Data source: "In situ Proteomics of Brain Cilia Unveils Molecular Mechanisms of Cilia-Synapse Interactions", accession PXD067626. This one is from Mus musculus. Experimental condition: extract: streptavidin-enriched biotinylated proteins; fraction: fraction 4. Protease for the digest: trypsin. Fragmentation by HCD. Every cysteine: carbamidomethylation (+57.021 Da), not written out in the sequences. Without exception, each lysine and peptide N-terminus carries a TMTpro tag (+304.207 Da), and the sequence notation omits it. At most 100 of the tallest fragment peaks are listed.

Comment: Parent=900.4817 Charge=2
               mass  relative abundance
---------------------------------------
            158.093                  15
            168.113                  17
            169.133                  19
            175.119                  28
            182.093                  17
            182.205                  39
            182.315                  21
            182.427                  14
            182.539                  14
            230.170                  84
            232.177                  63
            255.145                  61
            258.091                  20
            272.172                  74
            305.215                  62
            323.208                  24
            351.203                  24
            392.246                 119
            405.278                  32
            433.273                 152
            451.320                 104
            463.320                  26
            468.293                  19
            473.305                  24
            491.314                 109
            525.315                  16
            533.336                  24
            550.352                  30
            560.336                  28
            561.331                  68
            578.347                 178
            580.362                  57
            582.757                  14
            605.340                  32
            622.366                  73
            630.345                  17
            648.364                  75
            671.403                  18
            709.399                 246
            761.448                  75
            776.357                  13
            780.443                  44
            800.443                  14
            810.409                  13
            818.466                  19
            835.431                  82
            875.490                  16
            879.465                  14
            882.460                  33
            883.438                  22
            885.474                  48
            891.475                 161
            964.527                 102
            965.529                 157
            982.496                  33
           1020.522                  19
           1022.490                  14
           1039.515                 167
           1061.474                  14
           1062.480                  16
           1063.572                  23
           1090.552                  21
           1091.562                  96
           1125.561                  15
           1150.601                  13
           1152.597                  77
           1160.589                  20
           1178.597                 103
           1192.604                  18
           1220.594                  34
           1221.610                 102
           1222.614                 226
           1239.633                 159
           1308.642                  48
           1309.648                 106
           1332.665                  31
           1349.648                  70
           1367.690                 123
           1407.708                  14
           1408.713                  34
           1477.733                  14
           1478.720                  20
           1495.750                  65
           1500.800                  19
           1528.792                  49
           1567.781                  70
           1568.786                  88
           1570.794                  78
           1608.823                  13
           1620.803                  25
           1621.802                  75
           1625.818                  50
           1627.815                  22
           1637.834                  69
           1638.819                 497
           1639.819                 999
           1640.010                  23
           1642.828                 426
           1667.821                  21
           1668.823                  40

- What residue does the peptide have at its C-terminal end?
  Arginine (R)

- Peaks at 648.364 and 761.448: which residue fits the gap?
  The match is leucine or isoleucine (L/I): gap 113.084, residue mass 113.084.

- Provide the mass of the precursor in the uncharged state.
  The m/z less the proton mass (1.00728), all multiplied by 2, is 1798.949 Da.

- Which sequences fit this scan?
  QQSLGGSESPGPVPR
Probability: 99%
Runners-up: -

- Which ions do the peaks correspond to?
  175.119,y1
272.172,y2
468.293,y4
525.315,y5
622.366,y6
709.399,y7
982.496,y10
1039.515,y11
1152.597,y12
1239.633,y13
1367.690,y14
433.273,b1
561.331,b2
648.364,b3
761.448,b4
818.466,b5
875.490,b6
1091.562,b8
1178.597,b9
1332.665,b11
1528.792,b13
158.093,y1-NH3
255.145,y2-NH3
605.340,y6-NH3
1022.490,y11-NH3
1222.614,y13-NH3
1160.589,b9-H2O
1608.823,b14-NH3
405.278,a1
533.336,a2
1063.572,a8
1150.601,a9
1500.800,a13
891.475,parent-H2O^2
351.203,int. PGPV
305.215,tag ion